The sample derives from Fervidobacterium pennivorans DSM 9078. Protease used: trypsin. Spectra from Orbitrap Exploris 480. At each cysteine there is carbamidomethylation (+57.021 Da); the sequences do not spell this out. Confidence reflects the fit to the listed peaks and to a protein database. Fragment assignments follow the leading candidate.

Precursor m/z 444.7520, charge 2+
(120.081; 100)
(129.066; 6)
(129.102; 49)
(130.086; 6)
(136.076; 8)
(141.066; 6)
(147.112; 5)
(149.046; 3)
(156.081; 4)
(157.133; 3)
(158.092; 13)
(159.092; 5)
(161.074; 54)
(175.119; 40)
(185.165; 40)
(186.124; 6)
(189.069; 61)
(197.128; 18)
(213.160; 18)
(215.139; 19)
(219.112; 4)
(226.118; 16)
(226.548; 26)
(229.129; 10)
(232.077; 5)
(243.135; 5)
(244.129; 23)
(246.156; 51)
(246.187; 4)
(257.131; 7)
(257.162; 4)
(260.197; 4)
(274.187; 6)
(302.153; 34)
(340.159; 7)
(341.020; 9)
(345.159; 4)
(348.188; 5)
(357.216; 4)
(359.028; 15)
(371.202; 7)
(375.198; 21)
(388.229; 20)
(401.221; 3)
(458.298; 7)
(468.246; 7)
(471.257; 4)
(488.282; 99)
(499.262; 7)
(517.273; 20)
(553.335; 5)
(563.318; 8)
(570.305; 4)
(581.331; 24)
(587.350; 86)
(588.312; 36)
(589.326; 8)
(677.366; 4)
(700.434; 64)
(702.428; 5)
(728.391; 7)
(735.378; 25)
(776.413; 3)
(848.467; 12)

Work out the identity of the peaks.
175.119 [y1] | 246.156 [y2] | 375.198 [y3] | 488.282 [y4] | 587.350 [y5] | 700.434 [y6] | 189.069 [b2] | 302.153 [b3] | 401.221 [b4] | 158.092 [y1-NH3] | 229.129 [y2-NH3] | 471.257 [y4-NH3] | 161.074 [a2] | 185.165 [LV-CO internal] | 213.160 [LV internal]

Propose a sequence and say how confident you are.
{"GMLVIEAR": "99%"}
Likely co-fragmented peptide: EIDKIFAENVR [z=3] - 243.135 [b2] | 274.187 [y2] | 388.229 [y3] | 517.273 [y4] | 588.312 [y5] | 735.378 [y6] | 848.467 [y7]